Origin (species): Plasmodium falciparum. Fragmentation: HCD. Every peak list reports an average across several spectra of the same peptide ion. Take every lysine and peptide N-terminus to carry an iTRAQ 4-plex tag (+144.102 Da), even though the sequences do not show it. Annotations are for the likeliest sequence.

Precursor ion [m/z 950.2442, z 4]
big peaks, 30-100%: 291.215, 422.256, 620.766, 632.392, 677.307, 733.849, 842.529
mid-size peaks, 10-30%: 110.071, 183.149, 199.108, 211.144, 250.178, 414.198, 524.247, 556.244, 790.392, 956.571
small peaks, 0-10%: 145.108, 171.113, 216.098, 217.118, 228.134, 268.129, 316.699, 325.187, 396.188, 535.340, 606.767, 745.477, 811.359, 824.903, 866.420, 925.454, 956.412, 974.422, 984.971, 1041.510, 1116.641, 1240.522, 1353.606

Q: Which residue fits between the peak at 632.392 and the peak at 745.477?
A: The two peaks differ by 113.085; this matches leucine or isoleucine (L/I), residue mass 113.084.

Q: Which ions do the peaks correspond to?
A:
y1 291.215
y2 422.256
y3 535.340
y4 632.392
y4(2+) 316.699
y5 745.477
y6 842.529
y7 956.571
b3 524.247
b6 811.359
b7 974.422
b8(2+) 556.244
b9 1240.522
b9(2+) 620.766
b10 1353.606
b10(2+) 677.307
b11(2+) 733.849
b12(2+) 790.392
b16(2+) 984.971
b17(2+) 1041.510
b7-H2O 956.412
b13-H2O(2+) 824.903
PT-CO internal 171.113
PL-CO internal 183.149
PT internal 199.108
PL internal 211.144
SQ internal 216.098
NL internal 228.134
INP internal 325.187
PTSQ internal 414.198
imm(H) 110.071
intact tag 145.108

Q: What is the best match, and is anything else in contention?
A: YTDEGTYHEILLSTSNLSPTSQFINPLPLMK (99%)

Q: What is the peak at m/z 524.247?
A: Peak at m/z 524.247, assigned b3: the first 3 residues (YTD), charge 1+.

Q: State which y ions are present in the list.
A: y1, y2, y3, y4, y5, y6 and y7.